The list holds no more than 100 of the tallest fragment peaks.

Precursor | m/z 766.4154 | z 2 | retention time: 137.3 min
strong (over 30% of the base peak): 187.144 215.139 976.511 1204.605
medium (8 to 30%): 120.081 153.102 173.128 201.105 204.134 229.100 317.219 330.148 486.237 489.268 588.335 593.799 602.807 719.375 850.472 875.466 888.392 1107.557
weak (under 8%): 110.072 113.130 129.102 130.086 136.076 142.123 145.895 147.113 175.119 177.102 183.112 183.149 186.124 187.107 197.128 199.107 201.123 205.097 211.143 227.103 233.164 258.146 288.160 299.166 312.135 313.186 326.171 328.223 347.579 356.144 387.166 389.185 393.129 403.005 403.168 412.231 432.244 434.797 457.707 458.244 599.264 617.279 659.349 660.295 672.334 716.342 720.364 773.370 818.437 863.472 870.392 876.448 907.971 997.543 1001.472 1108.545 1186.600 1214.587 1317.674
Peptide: TLLPMTGVMVGDIGK - 0.99
Mods: none; Molecular formula: C67H118N16O20S2; Monoisotopic mass: 1530.8150 Da; Mass error: +0.8 ppm; Observed mass: 1530.816 Da; Order not fixed by the main ion series: T1-L2
Annotated peaks:
| m/z | ion |
|---|---|
| 129.102 | y1-H2O |
| 130.086 | y1-NH3 |
| 147.113 | y1 |
| 183.149 | int(LP-CO) |
| 186.124 | y2-H2O |
| 187.107 | y2-NH3 |
| 187.144 | a2 |
| 197.128 | b2-H2O |
| 201.105 | int(PM-CO) |
| 204.134 | y2 |
| 211.143 | int(LP) |
| 215.139 | b2 |
| 229.100 | int(PM) |
| 258.146 | int(TGV) |
| 312.135 | int(PMT-H2O) |
| 317.219 | y3 |
| 328.223 | b3 |
| 330.148 | int(PMT) |
| 387.166 | int(PMTG) |
| 389.185 | int(MTGV) |
| 432.244 | y4 |
| 486.237 | int(PMTGV) |
| 489.268 | y5 |
| 588.335 | y6 |
| 593.799 | y12-H2O++ |
| 602.807 | y12++ |
| 617.279 | int(PMTGVM) |
| 659.349 | y13++ |
| 719.375 | y7 |
| 818.437 | y8 |
| 875.466 | y9 |
| 976.511 | y10 |
| 1107.557 | y11 |
| 1186.600 | y12-H2O |
| 1204.605 | y12 |

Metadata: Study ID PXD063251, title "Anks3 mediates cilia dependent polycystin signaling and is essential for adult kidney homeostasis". The origin of the sample is Mus musculus. Anti-Anks3 immunoprecipitation with Protein G magnetic beads; SDS-PAGE, 75 kDa band excised, in-gel reduction, alkylation and trypsin digestion; nanoACQUITY C18 nanoLC, Orbitrap HCD MS/MS, label-free quantitation, triplicate injections. The sample: strain: Pkd1 flox/flox; Pax8rtTA; TetOCre; material: primary kidney cell culture; extract: anti-Anks3 immunoprecipitate, 75 kDa gel band. Protease used: trypsin. The instrument used was Q Exactive Plus.